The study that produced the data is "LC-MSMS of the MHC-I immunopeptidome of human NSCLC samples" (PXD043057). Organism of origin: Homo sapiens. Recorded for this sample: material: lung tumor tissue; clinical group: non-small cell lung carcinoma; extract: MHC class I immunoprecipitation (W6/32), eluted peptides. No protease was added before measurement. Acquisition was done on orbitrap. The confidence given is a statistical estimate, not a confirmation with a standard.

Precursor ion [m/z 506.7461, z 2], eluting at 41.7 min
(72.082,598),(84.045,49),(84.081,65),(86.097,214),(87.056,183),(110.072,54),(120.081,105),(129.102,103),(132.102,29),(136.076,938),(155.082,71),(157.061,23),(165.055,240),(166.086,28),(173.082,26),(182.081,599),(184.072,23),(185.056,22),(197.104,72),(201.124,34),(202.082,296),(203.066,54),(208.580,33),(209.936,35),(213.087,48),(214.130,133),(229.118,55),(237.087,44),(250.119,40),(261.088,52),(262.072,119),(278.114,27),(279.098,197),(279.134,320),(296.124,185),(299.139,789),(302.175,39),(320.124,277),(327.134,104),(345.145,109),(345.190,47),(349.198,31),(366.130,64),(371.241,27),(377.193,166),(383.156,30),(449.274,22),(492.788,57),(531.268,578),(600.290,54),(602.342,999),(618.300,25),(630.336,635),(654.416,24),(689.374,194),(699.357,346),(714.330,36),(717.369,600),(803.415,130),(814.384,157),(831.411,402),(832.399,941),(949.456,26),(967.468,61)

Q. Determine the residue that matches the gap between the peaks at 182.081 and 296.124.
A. A residue mass of 114.043, that of asparagine (N), matches the observed gap of 114.043.

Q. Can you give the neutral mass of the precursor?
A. 1011.478 Da. Working: subtract the proton mass 1.00728 from the m/z, then multiply by 2.

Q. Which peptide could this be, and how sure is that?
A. GRYPGVSNY
Confidence: 0.99
Could also be: none found

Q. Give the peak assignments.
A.
- immonium V, 72.08
- immonium N, 87.06
- immonium Y, 136.08
- int. PG, 155.08
- y1, 182.08
- int. SN-H2O, 184.07
- b2-NH3, 197.10
- int. SN, 202.08
- b2, 214.13
- y2-H2O, 278.11
- y2-NH3, 279.10
- y2, 296.12
- a3, 349.20
- y3-NH3, 366.13
- b3, 377.19
- y3, 383.16
- b5, 531.27
- a6, 602.34
- b6, 630.34
- a7, 689.37
- b7-H2O, 699.36
- b7, 717.37
- a8, 803.42
- b8-NH3, 814.38
- b8, 831.41

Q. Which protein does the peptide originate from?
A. NEDD8-activating enzyme E1 regulatory subunit (NAE1, Q13564), residues 440 to 448.